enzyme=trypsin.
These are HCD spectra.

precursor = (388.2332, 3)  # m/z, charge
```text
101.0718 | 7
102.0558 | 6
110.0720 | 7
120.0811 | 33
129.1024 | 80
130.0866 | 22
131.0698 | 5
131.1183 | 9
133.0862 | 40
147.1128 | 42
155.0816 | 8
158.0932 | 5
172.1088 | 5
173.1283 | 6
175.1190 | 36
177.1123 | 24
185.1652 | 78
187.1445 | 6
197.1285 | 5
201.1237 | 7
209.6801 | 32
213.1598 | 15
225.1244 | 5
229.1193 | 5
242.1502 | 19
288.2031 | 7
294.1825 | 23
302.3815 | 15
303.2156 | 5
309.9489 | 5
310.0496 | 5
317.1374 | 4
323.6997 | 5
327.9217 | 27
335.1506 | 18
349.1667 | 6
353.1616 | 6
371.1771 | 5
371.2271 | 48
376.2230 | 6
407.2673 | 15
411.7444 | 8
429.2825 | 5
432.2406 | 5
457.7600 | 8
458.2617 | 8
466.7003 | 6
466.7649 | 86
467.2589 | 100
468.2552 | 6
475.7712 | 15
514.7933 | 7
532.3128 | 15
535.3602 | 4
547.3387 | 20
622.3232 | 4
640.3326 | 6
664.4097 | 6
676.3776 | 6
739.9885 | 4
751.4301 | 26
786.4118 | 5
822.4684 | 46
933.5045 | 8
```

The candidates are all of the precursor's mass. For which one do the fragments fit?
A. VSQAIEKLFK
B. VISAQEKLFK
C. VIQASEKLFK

Which one? C, VIQASEKLFK.

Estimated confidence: 0.99
Identified fragments: immonium Q at 101.0718 | immonium E at 102.0558 | immonium F at 120.0811 | y1-H2O at 129.1024 | y1-NH3 at 130.0866 | y1 at 147.1128 | a2 at 185.1652 | b2 at 213.1598 | int(IQ) at 242.1502 | y2 at 294.1825 | y5-H2O++ at 323.6997 | y6++ at 376.2230 | y3 at 407.2673 | y7++ at 411.7444 | int(SEKL) at 458.2617 | y8-H2O++ at 466.7649 | y8-NH3++ at 467.2589 | y8++ at 475.7712 | y9++ at 532.3128 | y4 at 535.3602 | y5 at 664.4097 | y6 at 751.4301 | y7 at 822.4684 | y8-NH3 at 933.5045